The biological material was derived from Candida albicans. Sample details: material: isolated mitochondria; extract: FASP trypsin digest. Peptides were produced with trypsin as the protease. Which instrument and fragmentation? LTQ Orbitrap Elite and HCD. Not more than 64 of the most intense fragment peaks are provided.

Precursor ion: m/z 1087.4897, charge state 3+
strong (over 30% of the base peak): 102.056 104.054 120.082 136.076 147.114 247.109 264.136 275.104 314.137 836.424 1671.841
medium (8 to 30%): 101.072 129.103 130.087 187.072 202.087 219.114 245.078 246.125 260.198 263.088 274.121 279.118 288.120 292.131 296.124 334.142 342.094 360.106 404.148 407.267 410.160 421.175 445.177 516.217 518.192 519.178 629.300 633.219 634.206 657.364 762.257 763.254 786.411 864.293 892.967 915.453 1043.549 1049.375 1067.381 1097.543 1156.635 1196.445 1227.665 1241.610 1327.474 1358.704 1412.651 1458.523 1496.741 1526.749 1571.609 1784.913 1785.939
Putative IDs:
- QYEDDETGEFMMLPTDMALKEESYFLK 99%
Modified residues: none
Mass error: +5.7 ppm
Bonds covered: 15 of 26
Organism: Candida albicans
Residues the ladder does not order: Q1-Y2, D4-E9, F10-M12, P14-D16, S23-Y24
Peak assignments:
a1 101.07
imm(E) 102.06
imm(M) 104.05
imm(F) 120.08
y1-18 129.10
y1-17 130.09
imm(Y) 136.08
y1 147.11
internal GE 187.07
internal ED 245.08
y2 260.20
internal MM 263.09
a2 264.14
b2-18 274.12
b2-17 275.10
internal FM 279.12
internal ETG 288.12
b2 292.13
internal PTD-18 296.12
internal PTD 314.14
internal GEF 334.14
internal EDD-18 342.09
internal EDD 360.11
b3-17 404.15
y3 407.27
internal FMM 410.16
b3 421.18
internal PTDM 445.18
internal PTDMA 516.22
b4-18 518.19
b4-17 519.18
internal PTDMAL 629.30
b5-18 633.22
b5-17 634.21
y5 657.36
b6-18 762.26
b6-17 763.25
y6 786.41
y14^2 836.42
b7-17 864.29
y15^2 892.97
y7 915.45
y8 1043.55
b9-18 1049.38
b9 1067.38
y18^2 1097.54
y9 1156.64
b10-18 1196.45
y10 1227.67
y11 1358.70
b12-18 1458.52
b13-18 1571.61
y14 1671.84
y15 1784.91